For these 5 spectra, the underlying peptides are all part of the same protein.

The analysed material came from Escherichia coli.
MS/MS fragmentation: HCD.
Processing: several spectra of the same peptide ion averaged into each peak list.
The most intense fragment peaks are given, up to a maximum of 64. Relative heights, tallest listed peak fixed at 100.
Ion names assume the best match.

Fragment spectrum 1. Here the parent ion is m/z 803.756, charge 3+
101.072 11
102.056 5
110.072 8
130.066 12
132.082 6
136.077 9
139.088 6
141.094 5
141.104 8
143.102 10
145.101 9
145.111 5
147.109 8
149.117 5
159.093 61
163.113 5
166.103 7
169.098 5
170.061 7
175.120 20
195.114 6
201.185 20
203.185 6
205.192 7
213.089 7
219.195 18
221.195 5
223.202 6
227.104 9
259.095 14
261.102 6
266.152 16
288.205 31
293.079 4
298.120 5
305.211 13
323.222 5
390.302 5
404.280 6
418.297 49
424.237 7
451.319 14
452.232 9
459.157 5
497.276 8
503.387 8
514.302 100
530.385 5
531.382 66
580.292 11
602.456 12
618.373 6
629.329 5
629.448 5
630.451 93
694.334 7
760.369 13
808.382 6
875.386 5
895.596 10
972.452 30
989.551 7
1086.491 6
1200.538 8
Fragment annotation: 514.30 [y4], 630.45 [b3], 531.38 [b2], 159.09 [immonium W], 418.30 [b1], 288.21 [y2], 972.45 [y8], 175.12 [y1], 266.15 [internal PPA], 305.21 [tag ion], 760.37 [y6], 602.46 [a3], 101.07 [immonium Q], 580.29 [internal PPAWQ], 895.60 [b6], 452.23 [internal PPAW], 227.10 [internal PE], 497.28 [y4-NH3], 1200.54 [y10], 503.39 [a2], 141.10 [internal PA-CO], 694.33 [internal PPAWQN], 213.09 [internal PD], 195.11 [internal PP], 1086.49 [y9], 629.33 [y5], 459.16 [internal PDMD], 169.10 [internal PA], 390.30 [a1], 875.39 [y7], 102.06 [immonium E]
Match: [iTRAQ8plex]-LLVPPAWQNNPDMDPELR
Probability: 99%
Lower-ranked matches: -

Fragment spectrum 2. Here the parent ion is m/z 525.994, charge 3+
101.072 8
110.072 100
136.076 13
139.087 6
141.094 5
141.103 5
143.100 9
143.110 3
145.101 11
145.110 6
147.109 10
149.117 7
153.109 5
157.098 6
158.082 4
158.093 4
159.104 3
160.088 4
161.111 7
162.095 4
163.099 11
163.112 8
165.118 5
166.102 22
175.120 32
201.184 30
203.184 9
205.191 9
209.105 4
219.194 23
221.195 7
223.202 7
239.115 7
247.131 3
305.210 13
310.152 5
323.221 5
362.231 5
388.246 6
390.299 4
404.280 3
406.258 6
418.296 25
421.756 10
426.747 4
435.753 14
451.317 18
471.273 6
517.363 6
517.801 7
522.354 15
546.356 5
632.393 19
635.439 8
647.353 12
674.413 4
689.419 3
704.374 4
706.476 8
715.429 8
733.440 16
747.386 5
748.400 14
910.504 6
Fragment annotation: 110.07 [immonium H], 418.30 [b1], 632.39 [b3], 451.32 [y1], 733.44 [b4], 522.35 [y2], 435.75 [b5++], 305.21 [tag ion], 715.43 [b4-H2O], 706.48 [y4], 635.44 [y3], 471.27 [b6++], 517.36 [b2], 310.15 [internal THA], 390.30 [a1], 426.75 [b5-H2O++]
Match: [iTRAQ8plex]-LVDTHAIAK[iTRAQ8plex]
Probability: 99%
Lower-ranked matches: -

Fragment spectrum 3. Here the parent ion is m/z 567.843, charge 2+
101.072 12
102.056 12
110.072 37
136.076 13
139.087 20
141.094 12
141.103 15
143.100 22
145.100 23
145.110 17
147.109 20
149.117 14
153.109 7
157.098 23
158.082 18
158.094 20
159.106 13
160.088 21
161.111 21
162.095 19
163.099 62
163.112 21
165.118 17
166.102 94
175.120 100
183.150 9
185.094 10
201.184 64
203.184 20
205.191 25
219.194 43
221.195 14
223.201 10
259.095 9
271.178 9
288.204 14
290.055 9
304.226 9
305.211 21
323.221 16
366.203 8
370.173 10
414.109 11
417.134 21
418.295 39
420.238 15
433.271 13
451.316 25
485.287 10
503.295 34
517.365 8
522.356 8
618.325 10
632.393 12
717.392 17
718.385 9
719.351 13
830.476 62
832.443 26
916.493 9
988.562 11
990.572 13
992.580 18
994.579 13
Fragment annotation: 175.12 [y1], 418.30 [b1], 503.30 [y4], 305.21 [tag ion], 158.09 [y1-NH3], 717.39 [y6], 288.20 [y2], 101.07 [immonium Q], 632.39 [b3], 485.29 [y4-H2O], 618.33 [y5], 718.39 [y6 13C], 271.18 [y2-NH3], 517.37 [b2]
Match: [iTRAQ8plex]-LVDQSLR
Probability: 99%
Lower-ranked matches: -

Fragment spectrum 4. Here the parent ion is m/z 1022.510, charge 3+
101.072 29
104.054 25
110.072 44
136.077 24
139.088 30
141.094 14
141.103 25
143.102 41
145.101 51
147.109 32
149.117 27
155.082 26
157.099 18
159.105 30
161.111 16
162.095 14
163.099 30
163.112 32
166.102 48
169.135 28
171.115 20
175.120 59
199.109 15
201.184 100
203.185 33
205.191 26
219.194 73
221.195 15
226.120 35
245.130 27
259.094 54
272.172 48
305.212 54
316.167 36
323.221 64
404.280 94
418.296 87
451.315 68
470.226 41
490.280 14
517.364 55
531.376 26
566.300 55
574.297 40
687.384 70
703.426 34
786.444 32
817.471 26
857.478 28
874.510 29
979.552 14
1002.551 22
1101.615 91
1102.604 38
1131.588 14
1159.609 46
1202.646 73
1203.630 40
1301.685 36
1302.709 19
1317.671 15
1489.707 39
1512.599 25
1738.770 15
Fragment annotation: 404.28 [b1], 1101.62 [y10], 1202.65 [b9], 687.38 [y6], 175.12 [y1], 517.36 [b2], 305.21 [tag ion], 272.17 [y2], 470.23 [y4-NH3], 574.30 [y5], 1203.63 [b9 13C], 1489.71 [y14], 1102.60 [y10 13C], 316.17 [internal PFA], 1301.69 [b10], 703.43 [b4], 786.44 [y7], 874.51 [b6], 101.07 [immonium Q], 857.48 [y8], 817.47 [b5], 104.05 [immonium M], 1002.55 [b7], 1302.71 [b10 13C], 1317.67 [y12], 1131.59 [b8]
Match: [iTRAQ8plex]-VLGENGQEAVGSMGDDTPFAVLSSQPR
Probability: 99%
Lower-ranked matches: -

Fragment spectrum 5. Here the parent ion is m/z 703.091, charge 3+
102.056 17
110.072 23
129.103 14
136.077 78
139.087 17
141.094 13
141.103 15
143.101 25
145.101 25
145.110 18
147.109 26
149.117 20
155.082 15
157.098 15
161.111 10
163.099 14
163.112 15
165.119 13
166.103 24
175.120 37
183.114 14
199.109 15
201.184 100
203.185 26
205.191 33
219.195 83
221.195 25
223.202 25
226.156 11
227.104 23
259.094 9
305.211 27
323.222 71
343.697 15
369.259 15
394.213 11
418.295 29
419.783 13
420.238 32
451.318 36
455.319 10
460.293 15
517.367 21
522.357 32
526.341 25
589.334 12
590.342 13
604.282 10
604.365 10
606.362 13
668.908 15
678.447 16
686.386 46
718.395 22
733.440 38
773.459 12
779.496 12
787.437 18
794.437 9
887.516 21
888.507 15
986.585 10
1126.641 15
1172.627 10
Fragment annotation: 733.44 [b4], 451.32 [y1], 522.36 [y2], 418.30 [b1], 305.21 [tag ion], 887.52 [b6], 517.37 [b2], 787.44 [y14-NH3++], 102.06 [immonium E], 678.45 [y4], 1126.64 [b9-H2O], 888.51 [b6 13C], 779.50 [y5], 986.59 [b7]
Match: [iTRAQ8plex]-LVSEPGVGTIATGVAK[iTRAQ8plex]
Probability: 99%
Lower-ranked matches: -

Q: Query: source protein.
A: Glutamate synthase [NADPH] large chain (gltB, P09831).

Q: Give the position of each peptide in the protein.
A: LLVPPAWQNNPDMDPELR (303-320), VLGENGQEAVGSMGDDTPFAVLSSQPR (474-500), LVDQSLR (638-644), LVDTHAIAK (685-693), LVSEPGVGTIATGVAK (1000-1015).

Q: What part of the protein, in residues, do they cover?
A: Covered: 77 of 1486 residues = 5%.